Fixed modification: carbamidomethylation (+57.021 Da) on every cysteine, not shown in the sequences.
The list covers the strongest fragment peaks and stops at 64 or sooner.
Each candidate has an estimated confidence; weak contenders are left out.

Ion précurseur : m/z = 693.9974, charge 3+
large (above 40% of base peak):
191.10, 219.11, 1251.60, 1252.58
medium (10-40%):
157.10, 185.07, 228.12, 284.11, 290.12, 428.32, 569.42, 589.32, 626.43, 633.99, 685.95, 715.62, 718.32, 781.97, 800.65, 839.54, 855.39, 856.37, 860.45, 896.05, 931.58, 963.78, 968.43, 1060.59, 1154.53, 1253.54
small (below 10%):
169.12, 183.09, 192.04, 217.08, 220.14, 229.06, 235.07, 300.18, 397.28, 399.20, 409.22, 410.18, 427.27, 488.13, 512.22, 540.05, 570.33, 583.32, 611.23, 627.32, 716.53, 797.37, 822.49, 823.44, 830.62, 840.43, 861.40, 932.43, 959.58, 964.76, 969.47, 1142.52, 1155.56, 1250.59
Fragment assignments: y9 (1251.60), a2 (191.10), b2 (219.11), y9 iso1 (1252.58), y9²⁺ (626.43), y15²⁺ (931.58), y13²⁺ (839.54), y6 (855.39), y14²⁺ (896.05), y1 (185.07), b3 (290.12), y7 (968.43), y8 (1154.53), y12²⁺ (781.97), y6²⁺ (428.32), y4 (589.32), y10-H2O²⁺ (685.95), y5 (718.32), y6 iso1 (856.37), y7 iso1 (969.47), y8 iso1 (1155.56)
Peptide: AFAIDSSHPWLHECMIR(+10.01) (very strong, 99%)
Mods: a heavy SILAC label on R17 | Molecular formula: C86[13C]6H136N22[15N]4O25S2 | Theoretical neutral mass: 2078.9694 Da | Explained intensity: 59% | Precursor neutral mass: 2078.970 Da

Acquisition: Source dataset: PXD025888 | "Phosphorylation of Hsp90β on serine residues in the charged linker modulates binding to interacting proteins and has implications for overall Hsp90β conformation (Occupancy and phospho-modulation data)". Species: Homo sapiens. Instrument for these spectra: Orbitrap Fusion. Fragment masses are of low resolution, good to about 0.5 m/z.